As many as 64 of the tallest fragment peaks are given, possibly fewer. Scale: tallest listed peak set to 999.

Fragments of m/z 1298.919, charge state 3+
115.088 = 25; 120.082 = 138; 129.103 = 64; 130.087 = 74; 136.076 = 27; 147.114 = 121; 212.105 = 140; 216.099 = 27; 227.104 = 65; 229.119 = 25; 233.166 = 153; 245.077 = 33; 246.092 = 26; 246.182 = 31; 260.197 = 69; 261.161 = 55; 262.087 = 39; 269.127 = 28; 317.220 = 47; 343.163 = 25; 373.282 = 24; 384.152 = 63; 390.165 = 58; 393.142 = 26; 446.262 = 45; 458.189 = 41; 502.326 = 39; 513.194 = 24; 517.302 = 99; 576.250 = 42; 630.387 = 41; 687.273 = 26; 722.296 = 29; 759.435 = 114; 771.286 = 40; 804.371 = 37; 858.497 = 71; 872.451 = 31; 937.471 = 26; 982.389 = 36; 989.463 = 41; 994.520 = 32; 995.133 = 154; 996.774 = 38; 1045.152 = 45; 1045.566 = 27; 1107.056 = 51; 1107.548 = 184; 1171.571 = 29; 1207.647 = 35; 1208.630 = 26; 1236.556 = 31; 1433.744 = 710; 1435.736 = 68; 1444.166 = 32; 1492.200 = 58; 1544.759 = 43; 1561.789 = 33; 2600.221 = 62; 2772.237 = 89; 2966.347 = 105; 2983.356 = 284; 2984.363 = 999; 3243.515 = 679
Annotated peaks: 147.114 [y1 +K], 246.182 [y2 +V], 317.220 [y3 +A], 446.262 [y4 +E], 517.302 [y5 +A], 630.387 [y6 +I], 759.435 [y7 +E], 858.497 [y8 +V], 1207.647 [y10 +YW], 1433.744 [y12 +PE], 1561.789 [y13 +Q], 229.119 [b2 +LD], 343.163 [b3 +N], 458.189 [b4 +D], 722.296 [b6 +YT], 982.389 [b8 +ME], 129.103 [y1-H2O], 130.087 [y1-NH3], 1544.759 [y13-NH3], 989.463 [y17-NH3^2], 393.142 [NDY internal], 576.250 [PEYW internal], 136.076 [immonium Y]
Call: LDNDYTMETQSLM[+15.9949]NIDSTNMQPEYWVEIAEAVK [0.50]; else LDNDYTMETQSLMNIDSTNM[+15.9949]QPEYWVEIAEAVK [0.40]
Taxon: Bacillus subtilis
Measured neutral mass: 3893.735 Da

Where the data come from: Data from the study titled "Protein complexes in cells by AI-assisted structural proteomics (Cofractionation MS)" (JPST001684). This one is from Bacillus subtilis subsp. subtilis str. 168. Sample details: strain: 168. The peptides result from digestion with trypsin. The instrument was Q Exactive.